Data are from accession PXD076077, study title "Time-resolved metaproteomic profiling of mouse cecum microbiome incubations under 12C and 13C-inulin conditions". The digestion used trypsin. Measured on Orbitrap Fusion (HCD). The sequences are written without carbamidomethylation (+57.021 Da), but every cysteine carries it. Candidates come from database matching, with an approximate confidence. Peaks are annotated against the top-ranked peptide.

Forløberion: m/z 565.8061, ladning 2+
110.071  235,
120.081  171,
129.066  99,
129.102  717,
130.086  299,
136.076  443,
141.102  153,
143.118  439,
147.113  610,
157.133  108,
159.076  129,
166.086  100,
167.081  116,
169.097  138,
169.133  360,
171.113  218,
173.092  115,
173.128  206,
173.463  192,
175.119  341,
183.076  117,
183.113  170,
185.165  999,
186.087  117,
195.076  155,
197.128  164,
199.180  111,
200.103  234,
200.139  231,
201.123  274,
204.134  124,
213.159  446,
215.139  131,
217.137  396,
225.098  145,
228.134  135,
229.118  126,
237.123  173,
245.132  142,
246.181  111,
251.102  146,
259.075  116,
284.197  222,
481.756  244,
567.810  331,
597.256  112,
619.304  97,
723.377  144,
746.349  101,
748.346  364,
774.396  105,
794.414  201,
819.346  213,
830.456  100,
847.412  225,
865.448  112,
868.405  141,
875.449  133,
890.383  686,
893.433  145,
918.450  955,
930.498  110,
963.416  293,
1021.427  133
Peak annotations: y1-H2O 129.102; y1-NH3 130.086; y1 147.113; a2 185.165; y2 204.134; b2 213.159; y5-H2O^2 237.123; b3 284.197; y6 619.304; y7 748.346; y8 847.412; y9 918.450
Sequence: LVAVEQDATGK
Match probability: 99%
Alternative assignments: nothing close
PTMs: none | Formula: C48H83N13O18 | Calculated monoisotopic mass: 1129.5979 Da | Mass error: -0.2 ppm | Intensity explained: 35% | Bonds covered: 6 of 10 | Neutral mass: 1129.598 Da | Specificity: one end was not made by the enzyme